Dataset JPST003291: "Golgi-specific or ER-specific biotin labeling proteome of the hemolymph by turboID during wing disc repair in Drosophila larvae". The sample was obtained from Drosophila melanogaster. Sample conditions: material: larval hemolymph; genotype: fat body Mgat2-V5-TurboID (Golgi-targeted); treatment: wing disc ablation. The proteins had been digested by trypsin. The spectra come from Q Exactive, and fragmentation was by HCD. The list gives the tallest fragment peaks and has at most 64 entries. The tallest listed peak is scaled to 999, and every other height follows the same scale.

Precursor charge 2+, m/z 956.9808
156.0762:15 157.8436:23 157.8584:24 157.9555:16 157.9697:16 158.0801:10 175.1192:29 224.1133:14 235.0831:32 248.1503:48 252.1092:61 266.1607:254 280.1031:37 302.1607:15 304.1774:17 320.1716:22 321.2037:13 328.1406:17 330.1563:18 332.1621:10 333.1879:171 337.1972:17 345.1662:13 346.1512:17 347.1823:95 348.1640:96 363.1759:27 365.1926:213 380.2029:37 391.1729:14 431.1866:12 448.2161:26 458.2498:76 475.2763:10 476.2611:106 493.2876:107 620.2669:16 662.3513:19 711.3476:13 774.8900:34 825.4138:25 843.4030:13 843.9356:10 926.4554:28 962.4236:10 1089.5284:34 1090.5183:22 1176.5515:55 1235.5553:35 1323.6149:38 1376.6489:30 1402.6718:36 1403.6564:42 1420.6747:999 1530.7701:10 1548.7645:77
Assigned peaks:
mz,ion
175.1192,y1
333.1879,y3
448.2161,y4
662.3513,y6
825.4138,y7
926.4554,y8
1089.5284,y9
1176.5515,y10
1323.6149,y11
1420.6747,y12
1548.7645,y13
774.8900,y13++
843.4030,y14++
365.1926,b3
493.2876,b4
431.1866,y4-NH3
1402.6718,y12-H2O
1403.6564,y12-NH3
1530.7701,y13-H2O
347.1823,b3-H2O
348.1640,b3-NH3
475.2763,b4-H2O
476.2611,b4-NH3
337.1972,a3
224.1133,int NH-CO
252.1092,int NH
266.1607,int HK
332.1621,int PFS
380.2029,int NHK
Rank 1: LNHKPFSYTYTIDSAR
Confidence: almost certain, 99%
Molecular formula: C87H129N23O26; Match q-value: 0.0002; Species: Drosophila melanogaster